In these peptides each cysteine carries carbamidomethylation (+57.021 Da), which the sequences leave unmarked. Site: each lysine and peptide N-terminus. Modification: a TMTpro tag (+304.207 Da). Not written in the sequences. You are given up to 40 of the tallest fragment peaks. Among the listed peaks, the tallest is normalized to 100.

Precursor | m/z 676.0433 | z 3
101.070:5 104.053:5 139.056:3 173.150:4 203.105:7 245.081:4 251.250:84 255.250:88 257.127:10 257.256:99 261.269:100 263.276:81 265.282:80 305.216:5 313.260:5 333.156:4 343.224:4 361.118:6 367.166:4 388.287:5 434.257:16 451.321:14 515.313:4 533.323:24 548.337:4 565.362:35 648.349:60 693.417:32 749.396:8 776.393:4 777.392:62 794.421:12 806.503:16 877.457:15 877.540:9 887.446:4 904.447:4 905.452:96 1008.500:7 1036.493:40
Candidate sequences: {"EVDEQMLAIQNK": "secure"}
Monoisotopic mass: 2025.1062 Da | Mass error: +0.9 ppm | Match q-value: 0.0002 | Observed mass: 2025.108 Da | Stretches of unproven order: none
Ion assignments: Imm-Q 101.07, Imm-M 104.05, intact tag 305.22, b1 434.26, y1 451.32, b2-H2O 515.31, b2 533.32, y2-NH3 548.34, y2 565.36, b3 648.35, y3 693.42, a4 749.40, b4 777.39, y4 806.50, a5 877.46, y5 877.54, b5-H2O 887.45, b5 905.45, a6 1008.50, b6 1036.49

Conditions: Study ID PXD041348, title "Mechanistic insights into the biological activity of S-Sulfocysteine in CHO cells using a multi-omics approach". The sample comes from Cricetulus griseus. The sample: run type: fraction series; strain: CHO-K1 GS; material: cells; extract: tryptic peptides, high pH reversed-phase fraction; fraction: fraction 2. The protein sample was treated with trypsin for digestion. Which instrument? timsTOF Pro.